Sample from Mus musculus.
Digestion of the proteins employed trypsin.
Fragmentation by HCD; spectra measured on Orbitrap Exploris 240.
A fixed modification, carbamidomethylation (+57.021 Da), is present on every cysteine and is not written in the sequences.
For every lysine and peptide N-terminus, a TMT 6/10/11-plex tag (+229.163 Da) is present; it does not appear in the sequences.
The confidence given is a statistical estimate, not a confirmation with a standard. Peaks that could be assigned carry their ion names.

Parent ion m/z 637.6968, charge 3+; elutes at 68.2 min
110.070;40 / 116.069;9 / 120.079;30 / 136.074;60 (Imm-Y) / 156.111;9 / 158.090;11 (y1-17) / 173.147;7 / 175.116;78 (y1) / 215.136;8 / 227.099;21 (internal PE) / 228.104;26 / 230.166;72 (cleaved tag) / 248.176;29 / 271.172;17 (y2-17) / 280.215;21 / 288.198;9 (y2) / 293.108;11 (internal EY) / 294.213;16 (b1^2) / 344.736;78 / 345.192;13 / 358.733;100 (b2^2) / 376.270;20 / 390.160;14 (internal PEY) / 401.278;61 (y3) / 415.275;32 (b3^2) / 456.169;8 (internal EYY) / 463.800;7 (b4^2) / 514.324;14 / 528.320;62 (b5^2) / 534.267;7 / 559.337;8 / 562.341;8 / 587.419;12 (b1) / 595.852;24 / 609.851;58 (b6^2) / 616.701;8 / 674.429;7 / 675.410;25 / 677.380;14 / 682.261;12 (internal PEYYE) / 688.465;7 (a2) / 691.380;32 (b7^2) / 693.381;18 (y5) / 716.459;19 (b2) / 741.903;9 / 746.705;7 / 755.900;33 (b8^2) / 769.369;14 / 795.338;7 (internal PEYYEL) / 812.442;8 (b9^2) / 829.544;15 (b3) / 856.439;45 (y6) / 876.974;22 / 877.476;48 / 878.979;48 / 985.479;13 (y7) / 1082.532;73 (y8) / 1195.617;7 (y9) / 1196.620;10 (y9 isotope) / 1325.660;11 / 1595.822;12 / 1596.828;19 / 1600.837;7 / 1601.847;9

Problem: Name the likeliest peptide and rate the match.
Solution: KELPEYYELIR
Chance of being right: 0.99

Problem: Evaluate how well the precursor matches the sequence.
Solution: The calculated m/z comes out at 637.7046, for an error of -12.2 ppm.

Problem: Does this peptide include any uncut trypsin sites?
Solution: Missed cleavage count: 1; located after K1.

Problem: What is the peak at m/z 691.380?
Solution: At m/z 691.380 the ion is b7^2, which denotes the first 7 residues (KELPEYY), charge 2+.

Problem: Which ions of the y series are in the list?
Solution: y1, y2, y3, y5, y6, y7, y8 and y9.